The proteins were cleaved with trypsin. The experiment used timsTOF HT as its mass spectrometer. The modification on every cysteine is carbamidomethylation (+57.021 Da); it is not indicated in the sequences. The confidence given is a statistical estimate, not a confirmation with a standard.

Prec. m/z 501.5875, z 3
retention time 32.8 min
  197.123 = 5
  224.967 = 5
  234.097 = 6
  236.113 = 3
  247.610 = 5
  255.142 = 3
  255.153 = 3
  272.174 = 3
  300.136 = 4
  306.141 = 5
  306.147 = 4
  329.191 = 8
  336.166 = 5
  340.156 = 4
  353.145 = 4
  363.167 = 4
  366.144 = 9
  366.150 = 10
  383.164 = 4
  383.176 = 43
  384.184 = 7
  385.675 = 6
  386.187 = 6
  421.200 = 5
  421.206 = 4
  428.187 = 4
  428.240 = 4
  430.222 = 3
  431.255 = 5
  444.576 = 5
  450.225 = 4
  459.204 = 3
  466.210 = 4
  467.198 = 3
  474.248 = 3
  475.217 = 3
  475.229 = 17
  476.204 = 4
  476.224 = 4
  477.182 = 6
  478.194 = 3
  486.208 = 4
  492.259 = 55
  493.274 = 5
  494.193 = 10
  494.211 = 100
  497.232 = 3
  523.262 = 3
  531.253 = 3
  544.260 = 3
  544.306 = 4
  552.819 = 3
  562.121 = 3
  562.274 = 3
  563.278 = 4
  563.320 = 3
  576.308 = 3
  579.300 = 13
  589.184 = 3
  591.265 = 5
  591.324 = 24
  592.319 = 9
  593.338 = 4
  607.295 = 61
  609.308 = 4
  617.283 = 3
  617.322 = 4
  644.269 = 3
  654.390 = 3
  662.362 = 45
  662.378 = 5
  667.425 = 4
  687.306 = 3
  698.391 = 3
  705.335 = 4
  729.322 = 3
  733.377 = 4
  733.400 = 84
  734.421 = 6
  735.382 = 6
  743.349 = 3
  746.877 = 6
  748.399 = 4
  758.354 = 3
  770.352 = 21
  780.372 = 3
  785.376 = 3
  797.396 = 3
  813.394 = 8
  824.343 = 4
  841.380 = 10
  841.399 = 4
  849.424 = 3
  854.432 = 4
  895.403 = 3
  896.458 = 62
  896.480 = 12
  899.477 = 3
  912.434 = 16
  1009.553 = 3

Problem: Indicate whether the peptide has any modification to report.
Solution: None.

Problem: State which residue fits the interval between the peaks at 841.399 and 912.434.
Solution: gap=71.035; residue=alanine (A); residue mass=71.037

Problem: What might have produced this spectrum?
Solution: HGGNQIYAAVYGPR - confident, 99%

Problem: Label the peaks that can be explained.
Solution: b5+ (494.211); y7+ (733.400); y8+ (896.458); b6+ (607.295); y4+ (492.259); y6+ (662.362); y5+ (591.324); b7+ (770.352); y4-NH3+ (475.229); b9+ (912.434); a6+ (579.300); b4+ (366.150); y3+ (329.191); b5-NH3+ (477.182); b7++ (385.675); b3-H2O+ (234.097); b5++ (247.610); b8++ (421.200); b8+ (841.399); int. YAA (306.147); b5-H2O+ (476.204); y2+ (272.174); y4-H2O+ (474.248); b9-NH3+ (895.403); y9+ (1009.553); y2-NH3+ (255.142)

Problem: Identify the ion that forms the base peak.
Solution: m/z 494.211 is identified as b5+, representing the first 5 residues (HGGNQ), charge 1+.

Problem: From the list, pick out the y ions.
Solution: y2, y3, y4, y5, y6, y7, y8 and y9.

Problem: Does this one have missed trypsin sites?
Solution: No missed cleavages.